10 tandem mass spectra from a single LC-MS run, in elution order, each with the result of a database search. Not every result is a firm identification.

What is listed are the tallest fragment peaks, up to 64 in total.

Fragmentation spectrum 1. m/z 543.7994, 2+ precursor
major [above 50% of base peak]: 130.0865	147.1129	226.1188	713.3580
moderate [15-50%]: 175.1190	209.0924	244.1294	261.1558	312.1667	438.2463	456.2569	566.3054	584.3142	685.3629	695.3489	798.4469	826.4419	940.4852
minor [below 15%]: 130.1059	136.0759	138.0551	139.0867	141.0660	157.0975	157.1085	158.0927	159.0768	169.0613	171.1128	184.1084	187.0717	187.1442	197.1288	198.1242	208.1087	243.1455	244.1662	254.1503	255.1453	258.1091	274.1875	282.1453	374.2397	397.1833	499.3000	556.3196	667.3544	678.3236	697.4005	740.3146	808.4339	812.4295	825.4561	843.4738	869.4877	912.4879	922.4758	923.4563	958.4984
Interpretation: EGLRQELNK [very high, 99%]
Calculated mass: 1085.5829 Da
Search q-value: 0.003
Organism: Equus caballus
Annotation: b6 at 713.3580, y1 at 147.1129, y1-NH3 at 130.0865, b6-H2O at 695.3489, y2 at 261.1558, b7 at 826.4419, y2-NH3 at 244.1294, a6 at 685.3629, b8 at 940.4852, b4-H2O at 438.2463, b5 at 584.3142, b5-H2O at 566.3054, b4 at 456.2569, a7 at 798.4469, b8-NH3 at 923.4563, y3 at 374.2397, b2 at 187.0717, b7-H2O at 808.4339, b2-H2O at 169.0613, y2-H2O at 243.1455, a2 at 159.0768, b8-H2O at 922.4758, a8 at 912.4879, a5 at 556.3196, b3-H2O at 282.1453, internal QE at 258.1091, internal GL at 171.1128

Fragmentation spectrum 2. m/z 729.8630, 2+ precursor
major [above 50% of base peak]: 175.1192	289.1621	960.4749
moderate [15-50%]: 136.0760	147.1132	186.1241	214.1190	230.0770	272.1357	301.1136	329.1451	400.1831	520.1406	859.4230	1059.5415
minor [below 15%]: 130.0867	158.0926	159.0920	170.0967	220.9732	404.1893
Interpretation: VNDAVTTD[Dehydrated]GVQTTR [very low, 10%]; alternatively VNDAVTTDGVQT[Dehydrated]TR [very low, 10%]; alternatively VNDAVTTDGVQTT[Dehydrated]R [very low, 10%]; alternatively VNDAVTT[Dehydrated]DGVQTTR [very low, 10%]
Localization is not certain.
Annotation for the leading candidate: y9 at 960.4749, y1 at 175.1192, b3 at 329.1451, internal NDA at 301.1136, y10 at 1059.5415, internal ND at 230.0770, b2 at 214.1190, b4 at 400.1831, a2 at 186.1241, y8 at 859.4230, y1-NH3 at 158.0926

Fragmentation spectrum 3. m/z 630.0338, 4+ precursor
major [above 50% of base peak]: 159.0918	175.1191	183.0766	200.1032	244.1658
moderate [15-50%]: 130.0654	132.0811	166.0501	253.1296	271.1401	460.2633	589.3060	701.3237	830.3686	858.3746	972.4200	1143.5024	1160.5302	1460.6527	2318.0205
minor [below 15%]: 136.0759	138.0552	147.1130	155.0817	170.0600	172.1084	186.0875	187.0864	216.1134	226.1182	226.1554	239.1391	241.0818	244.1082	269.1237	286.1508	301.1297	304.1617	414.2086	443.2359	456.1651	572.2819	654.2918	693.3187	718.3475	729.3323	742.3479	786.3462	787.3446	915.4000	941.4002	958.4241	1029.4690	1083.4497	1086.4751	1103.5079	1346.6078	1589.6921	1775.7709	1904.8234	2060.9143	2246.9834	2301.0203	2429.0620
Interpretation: unknown

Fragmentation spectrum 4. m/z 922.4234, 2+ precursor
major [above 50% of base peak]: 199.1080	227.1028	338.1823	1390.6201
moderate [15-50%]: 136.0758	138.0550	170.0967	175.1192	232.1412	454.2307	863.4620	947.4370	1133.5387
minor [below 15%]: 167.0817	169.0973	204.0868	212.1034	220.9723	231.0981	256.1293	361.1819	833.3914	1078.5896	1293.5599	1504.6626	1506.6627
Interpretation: PELNPC[Carbamidomethyl]SVNAQC[Carbamidomethyl]IEGR [very high, 99%]
Calculated mass: 1842.8353 Da
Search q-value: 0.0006
Organism: Equus caballus
Annotation: b2 at 227.1028, y12 at 1390.6201, a2 at 199.1080, y1 at 175.1192, b4 at 454.2307, y2 at 232.1412, y8 at 947.4370, y10 at 1133.5387, y13 at 1504.6626, y7 at 833.3914, y11 at 1293.5599, internal NP at 212.1034, y3 at 361.1819

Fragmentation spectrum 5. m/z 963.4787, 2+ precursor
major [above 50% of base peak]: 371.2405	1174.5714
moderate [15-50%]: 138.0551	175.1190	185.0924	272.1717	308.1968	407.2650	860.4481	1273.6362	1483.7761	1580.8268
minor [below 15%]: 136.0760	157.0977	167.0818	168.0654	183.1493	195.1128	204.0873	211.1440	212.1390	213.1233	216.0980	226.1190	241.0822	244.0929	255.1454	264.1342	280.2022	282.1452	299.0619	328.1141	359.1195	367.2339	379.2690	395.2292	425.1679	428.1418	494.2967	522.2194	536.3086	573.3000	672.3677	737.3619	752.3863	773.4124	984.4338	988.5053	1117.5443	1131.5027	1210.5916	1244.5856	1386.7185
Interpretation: EESPPLVGQ[Deamidated]QSTVSDVPR [high, 95%]
Calculated mass: 1924.9378 Da
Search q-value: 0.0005
Organism: Equus caballus
Annotation: y11 at 1174.5714, y3 at 371.2405, y2 at 272.1717, internal PPL at 308.1968, y1 at 175.1190, y14 at 1483.7761, y12 at 1273.6362, internal PPLV at 407.2650, y15 at 1580.8268, y8 at 860.4481, internal SP at 185.0924, internal PL at 211.1440, b4-H2O at 425.1679, y5 at 573.3000, internal VG at 157.0977, internal SPPL at 395.2292, b7 at 752.3863, internal PL-CO at 183.1493, y2-NH3 at 255.1454, y10 at 1117.5443, internal QS at 216.0980, internal PLVG at 367.2339, y13 at 1386.7185, internal PP at 195.1128, y6 at 672.3677, b3-H2O at 328.1141, y9 at 988.5053, b2-H2O at 241.0822, b5-H2O at 522.2194, internal SPP at 282.1452, y7 at 773.4124, internal SPP-H2O at 264.1342, internal SP-H2O at 167.0818

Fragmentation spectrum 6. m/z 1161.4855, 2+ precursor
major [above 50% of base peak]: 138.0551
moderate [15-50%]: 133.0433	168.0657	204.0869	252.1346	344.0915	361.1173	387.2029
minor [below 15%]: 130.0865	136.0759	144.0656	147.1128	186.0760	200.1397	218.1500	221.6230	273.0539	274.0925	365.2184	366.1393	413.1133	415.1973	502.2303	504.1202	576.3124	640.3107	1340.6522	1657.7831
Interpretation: C[Pyro-carbamidomethyl]EAC[Carbamidomethyl]PPGYSGPTHEGVGM[Oxidation]AFAK [very low, 35%]; alternatively C[Pyro-carbamidomethyl]EAC[Carbamidomethyl]PP[Oxidation]GYSGPTHEGVGMAFAK [very low, 5%]
Localization is not certain.
Annotation for the leading candidate: imm(C(cam)) at 133.0433, b3 at 344.0915, y1 at 147.1128, y2 at 218.1500, y14-CH4SO at 1340.6522, b4 at 504.1202, y1-NH3 at 130.0865, y6 at 640.3107, imm(Y) at 136.0759, b2 at 273.0539, y2-H2O at 200.1397, y3 at 365.2184, y6-CH4SO at 576.3124

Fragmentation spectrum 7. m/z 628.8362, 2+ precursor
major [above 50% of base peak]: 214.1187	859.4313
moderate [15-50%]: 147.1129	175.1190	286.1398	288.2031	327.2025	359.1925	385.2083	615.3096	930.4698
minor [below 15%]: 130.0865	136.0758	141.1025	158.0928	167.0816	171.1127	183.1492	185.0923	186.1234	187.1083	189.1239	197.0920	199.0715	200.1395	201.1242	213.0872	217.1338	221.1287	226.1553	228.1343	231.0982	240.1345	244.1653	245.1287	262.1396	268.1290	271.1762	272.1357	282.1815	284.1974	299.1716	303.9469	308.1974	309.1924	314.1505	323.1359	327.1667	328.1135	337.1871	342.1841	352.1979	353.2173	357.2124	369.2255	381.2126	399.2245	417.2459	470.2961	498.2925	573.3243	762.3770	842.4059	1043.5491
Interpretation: VNLAPFS[Dehydrated]EELR [low, 50%]; alternatively VNLAPFSE[Dehydrated]ELR [low, 40%]
Localization is not certain.
Organism: Equus caballus
Annotation for the leading candidate: b2 at 214.1187, y7 at 859.4313, b3 at 327.2025, y1 at 175.1190, y5 at 615.3096, y2 at 288.2031, y8 at 930.4698, internal PF-CO at 217.1338, b2-NH3 at 197.0920, internal LAP at 282.1815, internal S[Dehydrated]EE at 328.1135, y6 at 762.3770, internal NL at 228.1343, y9 at 1043.5491, a2 at 186.1234, internal NLA at 299.1716, internal PF at 245.1287, y2-NH3 at 271.1762, y3 at 417.2459, internal PFS[Dehydrated] at 314.1505, y1-NH3 at 158.0928, b3-H2O at 309.1924, b4-NH3 at 381.2126, y7-NH3 at 842.4059, internal S[Dehydrated]E at 199.0715, internal NL-CO at 200.1395

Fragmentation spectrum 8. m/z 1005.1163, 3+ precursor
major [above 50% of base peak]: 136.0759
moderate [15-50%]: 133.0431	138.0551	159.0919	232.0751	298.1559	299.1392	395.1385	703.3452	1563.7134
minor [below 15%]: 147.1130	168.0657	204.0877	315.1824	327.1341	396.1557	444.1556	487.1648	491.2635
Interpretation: YYC[Carbamidomethyl]AYEDGIWKPPYSTEWPDC[Carbamidomethyl]AIK at M+1 [high, 90%]
Calculated mass: 3011.3146 Da
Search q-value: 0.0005
Organism: Equus caballus
Annotation: imm(Y) at 136.0759, a2 at 299.1392, imm(W) at 159.0919, y6 at 703.3452, imm(C(cam)) at 133.0431, y13 at 1563.7134, internal YC[Carbamidomethyl]A at 395.1385, internal C[Carbamidomethyl]A at 232.0751, b3 at 487.1648, internal WK at 315.1824, b2 at 327.1341, y1 at 147.1130, internal PDC[Carbamidomethyl]A at 444.1556, y4 at 491.2635

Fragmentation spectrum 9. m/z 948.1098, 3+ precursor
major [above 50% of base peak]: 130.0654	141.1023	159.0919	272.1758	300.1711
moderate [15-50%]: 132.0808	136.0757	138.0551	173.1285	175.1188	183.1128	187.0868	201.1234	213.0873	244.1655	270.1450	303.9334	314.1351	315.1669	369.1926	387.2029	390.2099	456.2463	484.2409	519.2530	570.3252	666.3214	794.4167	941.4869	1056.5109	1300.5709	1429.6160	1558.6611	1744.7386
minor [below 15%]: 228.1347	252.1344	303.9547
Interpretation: LWSLNPDTGLWEEEDDFKFESQR at M+1 [very high, 98%]
Calculated mass: 2840.2930 Da
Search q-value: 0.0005
Organism: Equus caballus
Annotation: imm(W) at 159.0919, b2 at 300.1711, a2 at 272.1758, b3-H2O at 369.1926, y5 at 666.3214, internal SL-CO at 173.1285, y7 at 941.4869, b3 at 387.2029, y3 at 390.2099, y13 at 1744.7386, internal SL-H2O at 183.1128, y1 at 175.1188, y12 at 1558.6611, y11 at 1429.6160, y4 at 519.2530, internal PDT at 314.1351, internal PD at 213.0873, y8 at 1056.5109, internal SL at 201.1234, internal PDTGL at 484.2409, internal SLN at 315.1669, y6 at 794.4167, y10 at 1300.5709, internal LN at 228.1347

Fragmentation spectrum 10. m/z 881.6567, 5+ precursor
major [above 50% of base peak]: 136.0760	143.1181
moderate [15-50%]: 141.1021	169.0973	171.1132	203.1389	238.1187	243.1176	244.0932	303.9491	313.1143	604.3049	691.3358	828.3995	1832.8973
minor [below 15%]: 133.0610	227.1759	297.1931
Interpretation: AVDQSVLLMKPEAELSPASVYNLLPAKDFADFIHSSNQQK at M+3 [low, 55%]
Annotation: a2 at 143.1181, imm(Y) at 136.0760, b2 at 171.1132, y7 at 828.3995, internal DQ at 244.0932, y6 at 691.3358, internal PA at 169.0973, internal PA-CO at 141.1021, y16 at 1832.8973, y5 at 604.3049, internal LL at 227.1759, internal PAK at 297.1931

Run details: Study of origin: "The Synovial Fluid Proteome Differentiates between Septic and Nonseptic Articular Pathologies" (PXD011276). The sample comes from Equus caballus. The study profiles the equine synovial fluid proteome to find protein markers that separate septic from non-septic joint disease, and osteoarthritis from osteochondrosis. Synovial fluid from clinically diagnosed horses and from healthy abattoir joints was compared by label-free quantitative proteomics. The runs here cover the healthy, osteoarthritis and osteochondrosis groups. Recorded for this sample: material: synovial fluid; health: osteochondrosis; extract: ProteoMiner low-abundance protein enrichment, on-bead tryptic digest. The enzyme used for digestion was trypsin. Acquisition was done on Q Exactive.